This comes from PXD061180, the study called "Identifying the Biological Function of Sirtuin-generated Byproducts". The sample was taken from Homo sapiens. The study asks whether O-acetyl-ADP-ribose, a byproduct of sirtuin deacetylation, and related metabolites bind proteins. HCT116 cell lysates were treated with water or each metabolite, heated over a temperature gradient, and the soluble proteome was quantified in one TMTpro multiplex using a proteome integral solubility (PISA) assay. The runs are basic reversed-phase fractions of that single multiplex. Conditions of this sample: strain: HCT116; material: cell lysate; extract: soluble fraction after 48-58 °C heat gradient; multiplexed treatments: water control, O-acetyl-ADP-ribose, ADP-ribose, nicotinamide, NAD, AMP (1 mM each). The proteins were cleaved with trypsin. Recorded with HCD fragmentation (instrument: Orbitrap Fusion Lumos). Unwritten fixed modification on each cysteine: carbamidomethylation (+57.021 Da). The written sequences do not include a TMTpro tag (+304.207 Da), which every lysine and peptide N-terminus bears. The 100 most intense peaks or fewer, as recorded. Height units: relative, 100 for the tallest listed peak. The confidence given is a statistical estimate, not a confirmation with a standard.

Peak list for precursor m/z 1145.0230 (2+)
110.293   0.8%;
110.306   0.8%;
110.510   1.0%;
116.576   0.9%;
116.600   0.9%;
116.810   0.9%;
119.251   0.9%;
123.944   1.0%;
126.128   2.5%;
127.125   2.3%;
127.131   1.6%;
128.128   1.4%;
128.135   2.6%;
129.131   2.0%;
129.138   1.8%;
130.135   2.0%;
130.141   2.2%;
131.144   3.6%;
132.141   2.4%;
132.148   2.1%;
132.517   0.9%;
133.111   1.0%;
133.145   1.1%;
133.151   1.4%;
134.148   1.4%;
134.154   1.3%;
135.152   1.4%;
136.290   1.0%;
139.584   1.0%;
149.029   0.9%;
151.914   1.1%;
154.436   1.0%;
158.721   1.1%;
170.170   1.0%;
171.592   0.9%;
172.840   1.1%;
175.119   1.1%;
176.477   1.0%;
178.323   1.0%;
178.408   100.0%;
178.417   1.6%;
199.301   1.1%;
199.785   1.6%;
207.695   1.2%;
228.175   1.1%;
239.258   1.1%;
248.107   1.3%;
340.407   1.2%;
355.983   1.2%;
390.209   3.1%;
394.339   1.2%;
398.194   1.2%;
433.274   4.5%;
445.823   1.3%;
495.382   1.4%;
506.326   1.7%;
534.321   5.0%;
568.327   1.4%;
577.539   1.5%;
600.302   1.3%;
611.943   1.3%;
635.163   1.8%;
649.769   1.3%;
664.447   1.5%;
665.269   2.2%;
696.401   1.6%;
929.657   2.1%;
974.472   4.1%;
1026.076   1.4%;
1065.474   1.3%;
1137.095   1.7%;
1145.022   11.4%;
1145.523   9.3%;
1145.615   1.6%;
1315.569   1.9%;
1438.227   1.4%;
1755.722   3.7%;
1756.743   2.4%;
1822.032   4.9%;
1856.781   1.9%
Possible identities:
  QTPCNCSYPLVCDSQR, 90%
Formula: C87[13C]7H150N26[15N]2O32S3
Calculated mass: 2288.0309 Da
Error: +0.3 ppm
Share of listed intensity explained: 34%
Cleavages seen: 7 of 15
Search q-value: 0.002
Source protein: tRNA (carboxymethyluridine(34)-5-O)-methyltransferase ALKBH8 (ALKBH8, Q96BT7)
Protein positions: 338-353
Taxon: Homo sapiens
Stretches of unproven order: P3-C6, S7-Y8, P9-V11, C12-D13, S14-Q15
Interpreted peaks:
175.12: y1
390.21: y3
665.27: y5
974.47: y8
1755.72: y14
1856.78: y15
433.27: b1
534.32: b2
1065.47: b6
1315.57: b8
506.33: a2
1145.02: parent^2
126.13: reporter
127.13: reporter
127.13: reporter
128.13: reporter
128.14: reporter
129.13: reporter
129.14: reporter
130.14: reporter
130.14: reporter
131.14: reporter
132.14: reporter
132.15: reporter
133.15: reporter
133.15: reporter
134.15: reporter
134.15: reporter
135.15: reporter
1145.52: parent^2 iso1